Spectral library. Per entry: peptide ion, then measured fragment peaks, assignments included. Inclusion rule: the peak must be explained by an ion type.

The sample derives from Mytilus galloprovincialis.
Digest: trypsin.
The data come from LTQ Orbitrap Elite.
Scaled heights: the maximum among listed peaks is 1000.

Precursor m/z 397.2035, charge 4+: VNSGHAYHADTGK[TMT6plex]
110.071  1000 "imm(H)"
136.076  64 "imm(Y)"
167.093  53 "int GH-CO"
174.087  78 "int NS-CO"
181.109  53 "int HA-CO"
195.087  105 "int GH"
202.082  54 "int NS"
209.103  119 "int HA"
230.170  238 "whole tag"
264.109  36 "int SGH-H2O"
266.124  98 "int GHA"
273.134  38 "int YH-CO"
282.120  91 "int SGH"
301.129  72 "int YH"
324.130  58 "int HAD"
353.157  67 "int SGHA"
372.166  167 "int HAY"
376.276  233 "y(1)+"
429.187  29 "int GHAY"
433.297  533 "y(2)+"
443.203  28 "int AYHA"
487.194  46 "int YHAD"
516.336  25 "y(3)-H2O+"
534.344  495 "y(3)+"
631.360  68 "y(4)-H2O+"
649.371  494 "y(4)+"
702.399  71 "y(5)-H2O+"
720.408  480 "y(5)+"
857.466  140 "y(6)+"
1020.531  61 "y(7)+"
Confidence in the match: 0.99

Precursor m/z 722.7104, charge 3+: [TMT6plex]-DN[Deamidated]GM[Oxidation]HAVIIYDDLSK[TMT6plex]
110.071  696 "imm(H)"
136.076  120 "imm(Y)"
230.170  438 "whole tag"
460.227  358 "b(2)+"
463.310  260 "y(2)+"
517.247  133 "b(3)+"
576.391  410 "y(3)+"
600.285  247 "b(4)-CH4SO+"
664.279  1000 "b(4)+"
691.417  329 "y(4)+"
806.444  386 "y(5)+"
969.509  733 "y(6)+"
1082.586  268 "y(7)+"
Confidence in the match: 0.98

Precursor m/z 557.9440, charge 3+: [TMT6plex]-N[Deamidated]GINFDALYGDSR
120.081  1000 "imm(F)"
136.076  419 "imm(Y)"
230.170  332 "whole tag"
262.151  670 "y(2)+"
402.216  569 "b(2)+"
515.302  544 "b(3)+"
597.260  788 "y(5)+"
629.344  846 "b(4)+"
891.438  748 "b(6)+"
Confidence in the match: 0.98

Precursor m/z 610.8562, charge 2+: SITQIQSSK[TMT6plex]
101.070  103 "imm(Q)"
173.128  706 "a(2)+"
201.123  416 "b(2)+"
212.103  77 "int TQ-H2O"
214.155  85 "int QI-CO"
216.098  21 "int QS"
230.113  422 "int TQ"
230.170  364 "whole tag"
242.150  44 "int QI"
284.160  143 "b(3)-H2O+"
302.171  106 "b(3)+"
325.187  40 "int ITQ-H2O"
343.197  40 "int ITQ"
376.276  239 "y(1)+"
412.220  100 "b(4)-H2O+"
430.229  28 "b(4)+"
463.308  333 "y(2)+"
532.329  27 "y(3)-H2O+"
550.340  867 "y(3)+"
660.388  105 "y(4)-H2O+"
661.371  293 "y(4)-NH3+"
678.399  1000 "y(4)+"
773.473  27 "y(5)-H2O+"
791.482  561 "y(5)+"
902.517  112 "y(6)-NH3+"
919.541  100 "y(6)+"
1020.587  59 "y(7)+"
Confidence in the match: 0.99

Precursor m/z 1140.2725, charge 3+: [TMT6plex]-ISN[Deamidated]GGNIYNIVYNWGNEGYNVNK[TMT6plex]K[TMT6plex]
136.075  317 "imm(Y)"
159.091  113 "imm(W)"
230.170  536 "whole tag"
278.113  157 "int YN"
315.258  79 "a(1)+"
343.253  107 "b(1)+"
376.274  96 "y(1)+"
391.197  47 "int NIY"
430.286  82 "b(2)+"
545.313  618 "b(3)+"
602.334  40 "b(4)+"
659.356  84 "b(5)+"
733.533  102 "y(2)+"
773.398  902 "b(6)+"
847.573  256 "y(3)+"
858.484  136 "a(7)+"
886.483  721 "b(7)+"
946.644  108 "y(4)+"
1049.545  330 "b(8)+"
1060.687  181 "y(5)+"
1135.591  57 "a(9)+"
1163.586  1000 "b(9)+"
1223.740  49 "y(6)+"
1248.678  101 "a(10)+"
1276.670  337 "b(10)+"
1280.771  185 "y(7)+"
1375.739  197 "b(11)+"
1409.808  63 "y(8)+"
1523.856  47 "y(9)+"
1580.871  405 "y(10)+"
1652.834  81 "b(13)+"
1766.946  54 "y(11)+"
Confidence in the match: 0.99